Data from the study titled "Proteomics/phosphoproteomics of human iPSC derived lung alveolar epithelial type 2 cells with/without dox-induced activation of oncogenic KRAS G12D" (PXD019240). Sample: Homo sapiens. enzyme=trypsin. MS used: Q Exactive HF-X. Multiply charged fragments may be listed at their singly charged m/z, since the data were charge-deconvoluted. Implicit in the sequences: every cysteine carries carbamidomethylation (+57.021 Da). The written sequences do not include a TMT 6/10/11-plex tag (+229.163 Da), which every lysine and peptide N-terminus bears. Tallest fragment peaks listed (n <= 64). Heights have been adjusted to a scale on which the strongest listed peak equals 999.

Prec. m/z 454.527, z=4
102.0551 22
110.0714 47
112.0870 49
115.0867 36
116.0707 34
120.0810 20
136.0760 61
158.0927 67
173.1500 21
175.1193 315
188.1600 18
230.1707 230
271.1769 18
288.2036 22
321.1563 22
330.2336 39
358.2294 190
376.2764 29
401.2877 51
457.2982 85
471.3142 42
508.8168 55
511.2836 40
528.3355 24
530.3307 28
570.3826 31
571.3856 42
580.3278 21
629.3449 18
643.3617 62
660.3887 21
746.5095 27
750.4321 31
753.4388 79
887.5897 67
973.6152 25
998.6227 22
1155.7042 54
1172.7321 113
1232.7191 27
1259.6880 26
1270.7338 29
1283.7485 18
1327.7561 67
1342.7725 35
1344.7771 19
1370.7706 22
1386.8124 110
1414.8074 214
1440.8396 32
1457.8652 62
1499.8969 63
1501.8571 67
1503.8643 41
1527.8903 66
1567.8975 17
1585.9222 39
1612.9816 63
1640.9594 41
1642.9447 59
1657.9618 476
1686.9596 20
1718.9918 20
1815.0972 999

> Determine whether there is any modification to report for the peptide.
Modifications to report: none.

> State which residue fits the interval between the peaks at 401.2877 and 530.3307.
Spacing 129.0430 -> glutamate (E), residue mass 129.0426.

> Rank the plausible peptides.
QLGDREKELIR
Confidence: 0.99
Not ruled out: none found

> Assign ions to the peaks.
102.0551 = imm. E, 112.0870 = imm. R-17, 158.0927 = y1-17, 175.1193 = y1, 230.1707 = intact tag, 271.1769 = y2-17, 288.2036 = y2, 330.2336 = a1, 358.2294 = b1, 401.2877 = y3, 471.3142 = b2, 508.8168 = y6(2+), 528.3355 = b3, 530.3307 = y4, 643.3617 = b4, 887.5897 = y5, 998.6227 = y6-18, 1155.7042 = y7-17, 1172.7321 = y7, 1270.7338 = y8-17, 1327.7561 = y9-17, 1344.7771 = y9, 1386.8124 = a8, 1414.8074 = b8, 1440.8396 = y10-17, 1457.8652 = y10, 1499.8969 = a9, 1527.8903 = b9, 1815.0972 = prec

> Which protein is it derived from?
Nuclear factor NF-kappa-B p105 subunit (NFKB1, P19838), residues 187 to 197.